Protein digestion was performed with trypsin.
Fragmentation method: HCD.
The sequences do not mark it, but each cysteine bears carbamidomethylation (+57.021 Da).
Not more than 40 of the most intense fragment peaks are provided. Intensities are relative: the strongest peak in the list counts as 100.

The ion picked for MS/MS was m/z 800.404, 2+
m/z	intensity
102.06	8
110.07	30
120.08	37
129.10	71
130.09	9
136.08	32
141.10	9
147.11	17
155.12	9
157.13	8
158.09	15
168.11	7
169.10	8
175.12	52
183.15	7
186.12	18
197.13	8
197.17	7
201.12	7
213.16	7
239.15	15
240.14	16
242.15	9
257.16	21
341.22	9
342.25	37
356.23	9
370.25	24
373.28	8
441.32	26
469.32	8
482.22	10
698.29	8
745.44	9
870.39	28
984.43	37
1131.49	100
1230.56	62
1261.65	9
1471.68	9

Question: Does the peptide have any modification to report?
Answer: The answer is no.

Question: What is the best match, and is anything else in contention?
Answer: KGAIVFNATSEFCR (almost certain)

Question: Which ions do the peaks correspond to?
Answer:
- 102.06: immonium E
- 120.08: immonium F
- 158.09: y1-NH3+
- 168.11: b2-H2O+
- 169.10: b2-NH3+
- 175.12: y1+
- 186.12: b2+
- 213.16: int IV
- 239.15: b3-H2O+
- 240.14: b3-NH3+
- 242.15: int GAI
- 257.16: b3+
- 341.22: int GAIV
- 342.25: a4+
- 370.25: b4+
- 441.32: a5+
- 469.32: b5+
- 482.22: y3+
- 698.29: y5+
- 870.39: y7+
- 984.43: y8+
- 1131.49: y9+
- 1230.56: y10+
- 1471.68: y13+

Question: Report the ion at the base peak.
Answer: m/z 1131.49 is due to y9+, that is, the last 9 residues (FNATSEFCR), charge 1+.

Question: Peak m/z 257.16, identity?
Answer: m/z: 257.16 | Ion: b3+ | Description: the first 3 residues (KGA), charge 1+